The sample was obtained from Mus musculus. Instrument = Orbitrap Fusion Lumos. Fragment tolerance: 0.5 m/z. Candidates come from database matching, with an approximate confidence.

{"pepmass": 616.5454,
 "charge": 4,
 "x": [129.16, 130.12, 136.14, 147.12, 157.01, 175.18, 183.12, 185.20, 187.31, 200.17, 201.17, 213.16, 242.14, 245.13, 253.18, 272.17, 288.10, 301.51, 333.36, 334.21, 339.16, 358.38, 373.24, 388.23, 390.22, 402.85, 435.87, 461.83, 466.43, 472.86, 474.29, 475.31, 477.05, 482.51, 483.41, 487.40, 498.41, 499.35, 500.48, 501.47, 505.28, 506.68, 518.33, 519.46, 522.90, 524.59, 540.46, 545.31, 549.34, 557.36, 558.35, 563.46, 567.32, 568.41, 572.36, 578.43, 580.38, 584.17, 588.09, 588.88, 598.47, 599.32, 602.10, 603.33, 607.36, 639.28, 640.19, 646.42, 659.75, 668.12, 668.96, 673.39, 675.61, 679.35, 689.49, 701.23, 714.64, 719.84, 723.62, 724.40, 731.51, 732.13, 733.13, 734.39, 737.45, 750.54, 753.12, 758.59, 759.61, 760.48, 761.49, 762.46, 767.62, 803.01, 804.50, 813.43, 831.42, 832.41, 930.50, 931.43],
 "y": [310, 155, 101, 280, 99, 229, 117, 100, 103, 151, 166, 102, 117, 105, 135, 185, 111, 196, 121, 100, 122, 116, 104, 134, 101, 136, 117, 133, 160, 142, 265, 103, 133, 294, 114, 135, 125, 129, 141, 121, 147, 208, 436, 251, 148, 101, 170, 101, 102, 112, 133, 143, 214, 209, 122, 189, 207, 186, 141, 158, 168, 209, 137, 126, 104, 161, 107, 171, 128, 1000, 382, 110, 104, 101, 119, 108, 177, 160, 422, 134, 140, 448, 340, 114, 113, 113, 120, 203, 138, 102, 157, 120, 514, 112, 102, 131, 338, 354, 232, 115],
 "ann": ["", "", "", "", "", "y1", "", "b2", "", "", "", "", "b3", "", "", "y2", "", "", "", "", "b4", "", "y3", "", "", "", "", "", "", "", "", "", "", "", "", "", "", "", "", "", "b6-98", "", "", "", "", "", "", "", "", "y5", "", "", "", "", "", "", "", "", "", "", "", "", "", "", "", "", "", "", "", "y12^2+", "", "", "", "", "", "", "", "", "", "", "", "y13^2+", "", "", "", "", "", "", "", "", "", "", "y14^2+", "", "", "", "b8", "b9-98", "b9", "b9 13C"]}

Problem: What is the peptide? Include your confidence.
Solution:
1. SPGPPS(+79.97)PMVAQGTQTPHRPSTPR | 95%